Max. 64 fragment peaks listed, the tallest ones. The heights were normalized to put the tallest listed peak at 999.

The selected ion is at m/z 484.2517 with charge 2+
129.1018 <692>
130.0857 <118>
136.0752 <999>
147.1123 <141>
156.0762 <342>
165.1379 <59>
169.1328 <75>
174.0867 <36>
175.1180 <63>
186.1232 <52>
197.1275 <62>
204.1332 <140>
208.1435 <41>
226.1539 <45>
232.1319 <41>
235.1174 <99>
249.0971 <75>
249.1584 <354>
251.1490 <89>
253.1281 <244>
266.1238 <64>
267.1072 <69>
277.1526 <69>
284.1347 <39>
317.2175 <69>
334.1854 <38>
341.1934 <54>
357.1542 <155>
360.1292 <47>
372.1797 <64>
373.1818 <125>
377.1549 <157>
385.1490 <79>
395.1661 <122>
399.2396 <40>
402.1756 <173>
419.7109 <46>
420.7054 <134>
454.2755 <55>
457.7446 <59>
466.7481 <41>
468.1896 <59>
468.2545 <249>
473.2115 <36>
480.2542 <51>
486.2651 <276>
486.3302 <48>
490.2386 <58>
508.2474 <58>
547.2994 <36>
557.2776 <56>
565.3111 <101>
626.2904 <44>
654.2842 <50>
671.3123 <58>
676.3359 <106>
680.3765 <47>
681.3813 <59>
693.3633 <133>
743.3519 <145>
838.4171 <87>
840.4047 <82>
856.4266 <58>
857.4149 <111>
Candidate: no peptide assigned

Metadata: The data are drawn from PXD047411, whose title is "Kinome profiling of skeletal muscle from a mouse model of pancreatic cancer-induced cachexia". Sample: Mus musculus. Conditions of this sample: strain: C57BL/6J; material: quadriceps muscle; extract: multiplexed kinase inhibitor bead enrichment. The protease here was trypsin. The peptide ions were fragmented by HCD; the mass spectrometer was Q Exactive HF.